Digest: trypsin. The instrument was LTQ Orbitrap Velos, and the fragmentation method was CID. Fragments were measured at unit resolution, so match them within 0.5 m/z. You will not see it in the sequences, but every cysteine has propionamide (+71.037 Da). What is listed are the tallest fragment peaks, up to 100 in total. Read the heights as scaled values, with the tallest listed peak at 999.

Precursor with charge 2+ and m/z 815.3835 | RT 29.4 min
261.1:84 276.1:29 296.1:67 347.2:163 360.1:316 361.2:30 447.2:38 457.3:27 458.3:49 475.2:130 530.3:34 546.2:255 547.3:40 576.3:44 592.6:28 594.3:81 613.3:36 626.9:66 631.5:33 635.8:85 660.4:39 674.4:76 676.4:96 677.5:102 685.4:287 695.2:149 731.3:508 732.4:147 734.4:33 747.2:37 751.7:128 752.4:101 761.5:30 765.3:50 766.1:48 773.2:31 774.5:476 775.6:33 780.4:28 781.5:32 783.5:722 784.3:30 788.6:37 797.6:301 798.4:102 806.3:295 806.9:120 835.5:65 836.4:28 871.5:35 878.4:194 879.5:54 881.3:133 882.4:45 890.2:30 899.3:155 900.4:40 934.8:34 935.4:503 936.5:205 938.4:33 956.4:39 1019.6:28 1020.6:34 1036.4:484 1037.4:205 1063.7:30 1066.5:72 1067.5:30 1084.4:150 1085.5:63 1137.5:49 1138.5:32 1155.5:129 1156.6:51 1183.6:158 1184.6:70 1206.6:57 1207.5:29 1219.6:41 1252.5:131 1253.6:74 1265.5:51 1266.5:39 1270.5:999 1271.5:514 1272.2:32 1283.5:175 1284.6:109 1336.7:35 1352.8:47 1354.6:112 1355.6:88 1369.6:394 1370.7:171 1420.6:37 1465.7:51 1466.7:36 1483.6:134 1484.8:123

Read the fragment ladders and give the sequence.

Neutral precursor mass: 1628.752 Da, from m/z 815.3835 at charge 2+.

y series | from C-terminus | start H2O + H+ (19.018):
y2 276.1: +257.1 = a gap, perhaps A + W, or E + K/Q, or R + T
y3 347.2: +71.1 = A
y4 475.2: +128.0 = K/Q
y5 546.2: +71.0 = A
y6 674.4: +128.2 = K/Q
y7 731.3: +56.9 = G
y8 878.4: +147.1 = F
y9 935.4: +57.0 = G
y10 1036.4: +101.0 = T
y11 1183.6: +147.2 = tentatively F, or M(+15.99)
y12 1270.5: +86.9 = S
y13 1369.6: +99.1 = V
Step from the last y ion to MH+: 260.2 = a gap, perhaps E + M, or F + L/I, or L/I + M(+15.99), or P + Y

For the b series, read from the N-terminus and start from a proton (1.007):
b2 261.1: +260.1 = a gap, perhaps E + M, or F + L/I, or L/I + M(+15.99), or P + Y
b3 360.1: +99.0 = V
b4 447.2: +87.1 = S
b5 594.3: +147.1 = tentatively F, or M(+15.99)
b6 695.2: +100.9 = T
b7 752.4: +57.2 = G
b8 899.3: +146.9 = F
b9 956.4: +57.1 = G
b10 1084.4: +128.0 = K/Q
b11 1155.5: +71.1 = A
b12 1283.5: +128.0 = K/Q
b13 1354.6: +71.1 = A
b14 1483.6: +129.0 = E
Whole peptide (MH+, less water) minus the last b ion: 128.1 = K/Q

Sequence with mass gaps: {260.1}VS{147.1}TGFG(K/Q)A(K/Q)AE(K/Q).

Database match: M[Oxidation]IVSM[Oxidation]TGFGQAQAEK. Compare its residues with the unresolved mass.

The gap of 260.1 is M[Oxidation]I, calculated 260.119.
The gap of 147.1 is M[Oxidation], calculated 147.035.
The peptide's calculated mass is 1628.754 Da.

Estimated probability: 0.99
Assignments: {"b(2)": 261.1, "y(2)": 276.1, "y(3)": 347.2, "b(3)": 360.1, "b(3) M+1": 361.2, "b(4)": 447.2, "y(4)-H2O": 457.3, "y(4)": 475.2, "y(5)": 546.2, "y(5) M+1": 547.3, "b(5)-H2O": 576.3, "b(5)": 594.3, "y(12)++": 635.8, "y(6)": 674.4, "y(13)-H2O++": 676.4, "y(13)++": 685.4, "b(6)": 695.2, "y(7)": 731.3, "y(7) M+1": 732.4, "b(7)": 752.4, "parent-H2O++": 806.3, "y(8)": 878.4, "y(8) M+1": 879.5, "b(8)-H2O": 881.3, "b(8)-H2O M+1": 882.4, "b(8)": 899.3, "b(8) M+1": 900.4, "y(9)": 935.4, "y(9) M+1": 936.5, "b(9)-H2O": 938.4, "b(9)": 956.4, "y(10)": 1036.4, "y(10) M+1": 1037.4, "b(10)-H2O": 1066.5, "b(10)": 1084.4, "b(10) M+1": 1085.5, "b(11)-H2O": 1137.5, "b(11)": 1155.5, "b(11) M+1": 1156.6, "y(11)": 1183.6, "y(11) M+1": 1184.6, "y(12)-H2O": 1252.5, "b(12)-H2O": 1265.5, "y(12)": 1270.5, "y(12) M+1": 1271.5, "b(12)": 1283.5, "b(12) M+1": 1284.6, "b(13)": 1354.6, "b(13) M+1": 1355.6, "y(13)": 1369.6, "y(13) M+1": 1370.7, "b(14)": 1483.6, "b(14) M+1": 1484.8}